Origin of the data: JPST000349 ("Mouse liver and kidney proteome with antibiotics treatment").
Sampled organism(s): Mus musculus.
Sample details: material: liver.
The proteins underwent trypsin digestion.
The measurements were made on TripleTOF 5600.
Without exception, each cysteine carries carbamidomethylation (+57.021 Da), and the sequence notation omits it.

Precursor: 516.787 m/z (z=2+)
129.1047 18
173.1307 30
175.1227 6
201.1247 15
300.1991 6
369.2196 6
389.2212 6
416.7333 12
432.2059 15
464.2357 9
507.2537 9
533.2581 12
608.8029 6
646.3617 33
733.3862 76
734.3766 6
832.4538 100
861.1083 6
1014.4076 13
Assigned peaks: 646.3617 (y5), 733.3862 (y6 +S), 832.4538 (y7 +V), 416.7333 (y7++), 201.1247 (b2 +TV), 369.2196 (b4-H2O), 173.1307 (a2)
First choice: TVVSLTQER - 99%
Molecular formula: C43H77N13O16
Monoisotopic mass: 1031.5611 Da
Matched intensity: 70%
Backbone bonds with an ion: 3 of 8
From protein: Phosphatidylcholine translocator ABCB4 (Abcb4, P21440)
Taxon: Mus musculus
Neutral mass: 1031.559 Da
Order not fixed by the main ion series: T1-V2, L5-R9